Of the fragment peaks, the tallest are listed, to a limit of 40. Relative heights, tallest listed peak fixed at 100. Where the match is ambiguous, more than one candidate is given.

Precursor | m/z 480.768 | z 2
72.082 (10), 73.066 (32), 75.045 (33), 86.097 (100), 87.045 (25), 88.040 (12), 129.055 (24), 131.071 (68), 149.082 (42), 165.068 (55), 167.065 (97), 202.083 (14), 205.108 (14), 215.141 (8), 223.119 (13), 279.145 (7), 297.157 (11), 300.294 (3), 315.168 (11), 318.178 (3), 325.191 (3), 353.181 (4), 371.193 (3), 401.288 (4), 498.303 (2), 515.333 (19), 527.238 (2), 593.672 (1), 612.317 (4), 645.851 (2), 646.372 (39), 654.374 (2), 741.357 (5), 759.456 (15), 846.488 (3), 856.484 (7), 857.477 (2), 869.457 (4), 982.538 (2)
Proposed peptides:
1. NSLMNLLR (99%)
Modified residues: none
Monoisotopic mass: 959.5222 Da
Matched intensity: 31%
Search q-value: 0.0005
Source protein: Heat shock protein 90, putative (PF3D7_1118200, Q8III6)
Protein positions: 626-633
Taxon: Plasmodium falciparum
Precursor neutral mass: 959.521 Da
Marked peaks:
  86.097 imm(L/I)
  202.083 b2+
  297.157 b3-H2O+
  315.168 b3+
  401.288 y3+
  498.303 y4-NH3+
  515.333 y4+
  646.372 y5+
  759.456 y6+
  846.488 y7+
Likely co-fragmented peptide: IQTLIKEFFNGK, charge 3, m/z 479.94; its peaks: y3+ 318.178, y5+ 612.317, y6+ 741.357, y7+ 869.457, y8+ 982.538

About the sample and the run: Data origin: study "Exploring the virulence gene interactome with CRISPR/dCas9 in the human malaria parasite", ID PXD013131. Sampled organism(s): Plasmodium falciparum 3D7. Formaldehyde cross-linked ring-stage parasites, nuclear chromatin sonicated, anti-HA immunoprecipitation of dCas9-3HA, on-bead trypsin/LysC digestion, C18 StageTip desalting; nanoLC-MS/MS data-dependent label-free on Q Exactive HF-X. Sample conditions: strain: 3D7. Protein cleavage by trypsin. Spectra from Q Exactive HF-X, fragmentation method HCD.